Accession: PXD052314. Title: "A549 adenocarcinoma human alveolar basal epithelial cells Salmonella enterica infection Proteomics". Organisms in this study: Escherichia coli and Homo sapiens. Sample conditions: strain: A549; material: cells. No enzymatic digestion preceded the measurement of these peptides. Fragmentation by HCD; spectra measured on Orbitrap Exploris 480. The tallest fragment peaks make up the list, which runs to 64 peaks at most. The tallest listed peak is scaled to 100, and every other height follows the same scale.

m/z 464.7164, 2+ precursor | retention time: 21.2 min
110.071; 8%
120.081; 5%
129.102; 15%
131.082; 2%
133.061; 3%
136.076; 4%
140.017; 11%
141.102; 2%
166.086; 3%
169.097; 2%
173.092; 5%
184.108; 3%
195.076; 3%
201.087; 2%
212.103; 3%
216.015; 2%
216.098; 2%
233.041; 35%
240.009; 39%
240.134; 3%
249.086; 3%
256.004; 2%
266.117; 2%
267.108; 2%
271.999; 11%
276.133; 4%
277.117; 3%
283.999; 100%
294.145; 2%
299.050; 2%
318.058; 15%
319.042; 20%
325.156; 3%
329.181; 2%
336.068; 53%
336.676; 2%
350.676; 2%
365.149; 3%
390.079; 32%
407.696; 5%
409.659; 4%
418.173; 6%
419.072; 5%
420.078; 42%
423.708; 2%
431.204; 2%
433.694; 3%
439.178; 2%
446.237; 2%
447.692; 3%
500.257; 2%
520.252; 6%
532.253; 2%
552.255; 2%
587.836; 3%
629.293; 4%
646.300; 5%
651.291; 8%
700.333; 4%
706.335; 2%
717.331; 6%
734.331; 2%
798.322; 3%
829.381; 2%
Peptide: NPANTHQF - 0.90
Modified residues: none | Molecular formula: C40H57N13O13 | Calculated mass: 927.4199 Da | Precursor mass error: -1.8 ppm | Explained intensity: 10% | Protein: DDB1- and CUL4-associated factor 8 (DCAF8, Q5TAQ9) | Protein positions: 340-347 | Protein's organism: Homo sapiens | Residues the ladder does not order: none
Interpreted peaks: Imm-H at 110.071; y6 at 717.331; y5 at 646.300; Imm-F at 120.081; y7^2+ at 407.696; y2-H2O at 276.133; y2-NH3 at 277.117; b2-NH3 at 195.076; a2 at 184.108; y1 at 166.086; b2 at 212.103; y3 at 431.204; b3-NH3 at 266.117; y2 at 294.145; y4 at 532.253